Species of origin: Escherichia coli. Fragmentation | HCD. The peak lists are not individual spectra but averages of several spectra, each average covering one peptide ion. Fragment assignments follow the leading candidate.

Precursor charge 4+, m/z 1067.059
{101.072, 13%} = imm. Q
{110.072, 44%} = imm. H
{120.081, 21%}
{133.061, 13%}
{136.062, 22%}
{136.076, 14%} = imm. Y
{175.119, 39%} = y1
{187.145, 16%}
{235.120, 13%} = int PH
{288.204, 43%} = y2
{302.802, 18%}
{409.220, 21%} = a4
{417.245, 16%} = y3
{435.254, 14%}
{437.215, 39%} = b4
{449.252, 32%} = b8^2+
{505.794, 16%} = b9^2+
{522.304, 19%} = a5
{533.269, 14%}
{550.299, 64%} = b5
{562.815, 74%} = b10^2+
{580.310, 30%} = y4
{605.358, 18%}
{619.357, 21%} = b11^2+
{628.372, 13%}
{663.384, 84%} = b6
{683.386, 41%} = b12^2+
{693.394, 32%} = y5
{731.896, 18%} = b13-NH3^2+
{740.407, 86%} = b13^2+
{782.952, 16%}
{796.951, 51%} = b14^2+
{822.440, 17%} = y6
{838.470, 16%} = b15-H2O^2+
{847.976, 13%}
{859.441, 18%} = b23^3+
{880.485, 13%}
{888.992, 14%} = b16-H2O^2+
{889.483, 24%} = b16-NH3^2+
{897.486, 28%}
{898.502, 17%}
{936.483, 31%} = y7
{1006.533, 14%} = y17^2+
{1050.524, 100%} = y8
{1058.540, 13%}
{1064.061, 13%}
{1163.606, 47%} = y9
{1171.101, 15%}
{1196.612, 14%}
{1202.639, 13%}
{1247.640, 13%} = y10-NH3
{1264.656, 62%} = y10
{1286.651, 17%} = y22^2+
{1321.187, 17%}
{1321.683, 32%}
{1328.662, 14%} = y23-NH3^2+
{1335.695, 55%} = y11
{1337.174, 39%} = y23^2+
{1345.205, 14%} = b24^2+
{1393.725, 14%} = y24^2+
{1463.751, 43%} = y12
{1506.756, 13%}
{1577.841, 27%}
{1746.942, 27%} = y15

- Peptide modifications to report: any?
  No.

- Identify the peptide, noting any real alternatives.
  IADHLLPHLNLQNITTMAEQHQGIIQATINNELYEIR [99%]

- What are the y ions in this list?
  y1, y2, y3, y4, y5, y6, y7, y8, y9, y10, y11, y12, y15, y17, y22, y23 and y24.

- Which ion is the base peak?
  The peak at m/z 1050.524 belongs to y8, i.e. the last 8 residues (NNELYEIR), charge 1+.

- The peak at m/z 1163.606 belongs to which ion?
  It is y9 at m/z 1163.606: the last 9 residues (INNELYEIR), charge 1+.